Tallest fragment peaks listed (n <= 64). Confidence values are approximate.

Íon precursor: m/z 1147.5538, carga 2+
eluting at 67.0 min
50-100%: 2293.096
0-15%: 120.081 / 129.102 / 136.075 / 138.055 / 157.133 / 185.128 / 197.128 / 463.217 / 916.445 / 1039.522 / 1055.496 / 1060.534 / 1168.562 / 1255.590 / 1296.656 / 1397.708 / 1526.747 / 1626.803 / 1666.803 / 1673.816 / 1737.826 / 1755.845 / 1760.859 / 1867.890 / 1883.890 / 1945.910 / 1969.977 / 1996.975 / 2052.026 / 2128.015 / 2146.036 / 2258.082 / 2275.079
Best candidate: ALYDASFETKESRKEELMF, probability 99%
Chemical formula: C102H156N24O34S | Calculated monoisotopic mass: 2293.0936 Da | Error: -0.3 ppm | Matched intensity: 21% | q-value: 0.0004 | Source protein: Destrin (Dstn, Q9R0P5) | Residues: 83-101 | Taxon: Mus musculus | Order not fixed by the main ion series: A1-L2, Y3-D4, S12-K14, E16-F19
Labelled peaks:
1039.52  y8
1168.56  y9
1296.66  y10
1397.71  y11
1526.75  y12
1673.82  y13
1760.86  y14
916.45  y15 2+
1055.50  y17 2+
185.13  b2
463.22  b4
1255.59  b11
1626.80  b14
1755.85  b15
1737.83  b15-H2O
157.13  a2
120.08  imm. F
136.08  imm. Y

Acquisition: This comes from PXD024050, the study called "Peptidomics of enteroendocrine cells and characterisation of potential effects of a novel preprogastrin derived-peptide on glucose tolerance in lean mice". The origin of the sample is Mus musculus. The peptides were measured without protease digestion. Data acquired on Q Exactive.